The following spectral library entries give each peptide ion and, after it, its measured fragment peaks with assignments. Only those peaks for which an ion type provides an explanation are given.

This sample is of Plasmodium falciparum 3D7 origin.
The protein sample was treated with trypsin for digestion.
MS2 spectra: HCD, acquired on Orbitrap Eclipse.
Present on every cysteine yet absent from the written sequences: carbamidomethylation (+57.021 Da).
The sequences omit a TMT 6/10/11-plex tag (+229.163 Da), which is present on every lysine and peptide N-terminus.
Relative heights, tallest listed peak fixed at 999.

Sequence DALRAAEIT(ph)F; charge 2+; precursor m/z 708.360
```text
- 120.081  100 <F immonium>
- 230.170  661 <tag ion>
- 249.123  59 <y2-H3PO4>
- 345.197  120 <b1>
- 362.208  75 <y3-H3PO4>
- 370.219  97 <b5-NH3^2>
- 414.251  67 <b6^2>
- 416.234  97 <b2>
- 478.772  464 <b7^2>
- 529.318  100 <b3>
- 535.314  74 <b8^2>
- 576.833  314 <b9-H3PO4^2>
- 659.372  999 <precursor-H3PO4^2>
- 739.430  181 <b5-NH3>
- 810.467  114 <b6-NH3>
- 928.540  51 <a7>
- 939.510  128 <b7-NH3>
- 956.534  112 <b7>
- 973.546  165 <y9-H3PO4>
```
Match probability: 99%

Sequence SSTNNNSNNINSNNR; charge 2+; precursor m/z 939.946
```text
- 175.119  324 <y1>
- 202.082  129 <int. NS>
- 230.170  999 <tag ion>
- 272.135  200 <y2-NH3>
- 289.207  263 <a1>
- 317.202  426 <b1>
- 376.240  188 <a2>
- 386.178  131 <y3-NH3>
- 404.235  299 <b2>
- 477.288  144 <a3>
- 490.237  188 <y4>
- 505.282  206 <b3>
- 587.254  143 <y5-NH3>
- 604.280  205 <y5>
- 619.325  258 <b4>
- 733.368  197 <b5>
- 847.411  151 <b6>
- 1032.477  158 <y9>
- 1162.529  205 <b9>
- 1163.531  240 <b9 13C>
```
Match probability: 99%

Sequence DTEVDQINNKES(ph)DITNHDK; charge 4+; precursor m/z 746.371
```text
- 110.071  442 <H immonium>
- 230.170  999 <tag ion>
- 244.093  75 <int. DQ>
- 253.093  67 <int. HD>
- 314.684  281 <y3^2>
- 345.197  191 <b1>
- 363.192  58 <y4-NH3^2>
- 376.276  750 <y1>
- 413.716  61 <y5-NH3^2>
- 446.245  131 <b2>
- 491.302  649 <y2>
- 547.292  115 <a3>
- 575.287  577 <b3>
- 628.361  243 <y3>
- 646.360  62 <a4>
- 674.355  258 <b4>
- 742.404  116 <y4>
- 789.382  608 <b5>
- 843.451  63 <y5>
- 889.445  75 <a6>
- 917.441  314 <b6>
- 964.982  58 <b13-H3PO4^2>
- 1030.525  57 <b7>
```
Match probability: 98%